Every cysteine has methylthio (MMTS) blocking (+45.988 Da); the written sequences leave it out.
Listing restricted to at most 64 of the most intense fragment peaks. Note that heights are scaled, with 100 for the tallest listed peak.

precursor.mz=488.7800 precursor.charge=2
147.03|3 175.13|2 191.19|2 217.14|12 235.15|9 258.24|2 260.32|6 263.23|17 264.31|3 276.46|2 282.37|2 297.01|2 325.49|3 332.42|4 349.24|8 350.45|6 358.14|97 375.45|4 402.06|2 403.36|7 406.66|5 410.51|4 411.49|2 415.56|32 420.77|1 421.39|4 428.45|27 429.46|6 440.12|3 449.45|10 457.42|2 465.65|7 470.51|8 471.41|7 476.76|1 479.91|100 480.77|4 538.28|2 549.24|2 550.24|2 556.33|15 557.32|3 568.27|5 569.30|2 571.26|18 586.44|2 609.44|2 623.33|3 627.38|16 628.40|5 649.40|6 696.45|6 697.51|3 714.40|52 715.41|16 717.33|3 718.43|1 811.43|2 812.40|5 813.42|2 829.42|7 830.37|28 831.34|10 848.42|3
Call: FDSAKPALK (prob. 0.90)
PTMs: none
Elemental formula: C45H73N11O13
Calculated mass: 975.5389 Da
Mass error: +6.7 ppm
Intensity explained: 66%
Cleavages seen: 7 of 8
Precursor neutral mass: 975.545 Da
Assigned peaks: [(147.03, "y1"), (556.33, "y5"), (627.38, "y6"), (714.40, "y7"), (358.14, "y7^2"), (829.42, "y8"), (263.23, "b2"), (549.24, "b5"), (717.33, "b7"), (830.37, "b8"), (696.45, "y7-H2O"), (235.15, "a2"), (415.56, "y8^2 or b8^2"), (479.91, "parent-H2O^2"), (557.32, "y5 M+1"), (697.51, "y7-H2O M+1"), (715.41, "y7 M+1"), (718.43, "b7 M+1"), (831.34, "b8 M+1")]

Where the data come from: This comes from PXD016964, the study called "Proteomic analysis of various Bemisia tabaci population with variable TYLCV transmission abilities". Sample from Bemisia tabaci. Digestion enzyme: trypsin. The instrument used was LTQ Orbitrap Velos. The fragment scans are low resolution (about ±0.5 m/z).